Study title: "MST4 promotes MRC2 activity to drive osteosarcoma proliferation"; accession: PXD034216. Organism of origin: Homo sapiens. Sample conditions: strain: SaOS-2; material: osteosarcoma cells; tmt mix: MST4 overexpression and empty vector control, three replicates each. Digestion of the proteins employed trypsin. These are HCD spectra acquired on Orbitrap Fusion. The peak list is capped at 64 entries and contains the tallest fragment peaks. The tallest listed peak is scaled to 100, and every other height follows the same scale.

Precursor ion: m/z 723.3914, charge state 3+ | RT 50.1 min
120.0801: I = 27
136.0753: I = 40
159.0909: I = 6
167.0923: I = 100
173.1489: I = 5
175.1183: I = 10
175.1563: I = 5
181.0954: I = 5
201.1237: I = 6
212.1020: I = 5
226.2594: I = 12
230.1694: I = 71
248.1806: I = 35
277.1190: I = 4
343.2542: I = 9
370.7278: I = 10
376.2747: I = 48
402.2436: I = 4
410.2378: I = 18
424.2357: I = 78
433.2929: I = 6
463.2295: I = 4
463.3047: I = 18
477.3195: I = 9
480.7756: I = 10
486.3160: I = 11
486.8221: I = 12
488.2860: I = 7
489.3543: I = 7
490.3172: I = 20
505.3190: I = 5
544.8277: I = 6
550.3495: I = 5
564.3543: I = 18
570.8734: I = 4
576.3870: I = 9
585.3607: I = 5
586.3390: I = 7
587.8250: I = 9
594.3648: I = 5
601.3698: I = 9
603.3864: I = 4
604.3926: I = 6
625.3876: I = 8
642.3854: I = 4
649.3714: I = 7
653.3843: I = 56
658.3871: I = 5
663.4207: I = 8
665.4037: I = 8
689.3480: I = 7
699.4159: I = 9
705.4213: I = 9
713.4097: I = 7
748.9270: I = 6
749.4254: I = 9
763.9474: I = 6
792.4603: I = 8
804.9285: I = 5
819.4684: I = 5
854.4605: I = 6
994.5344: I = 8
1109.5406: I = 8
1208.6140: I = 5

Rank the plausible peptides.
[+229.1629]-LFYH[+57.0215]IVDSDEVSTK[+229.1629], fairly high

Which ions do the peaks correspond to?
376.2747 [y1] | 477.3195 [y2] | 564.3543 [y3] | 663.4207 [y4] | 792.4603 [y5] | 994.5344 [y7] | 1109.5406 [y8] | 1208.6140 [y9] | 343.2542 [b1] | 490.3172 [b2] | 653.3843 [b3] | 424.2357 [b4^2] | 480.7756 [b5^2] | 587.8250 [b7^2] | 625.3876 [a3] | 120.0801 [imm. F] | 136.0753 [imm. Y] | 230.1694 [tag ion]

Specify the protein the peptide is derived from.
Structural maintenance of chromosomes protein 3 (SMC3, Q9UQE7), residues 558 to 571.

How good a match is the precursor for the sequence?
-2.0 ppm, based on a calculated m/z of 723.3928.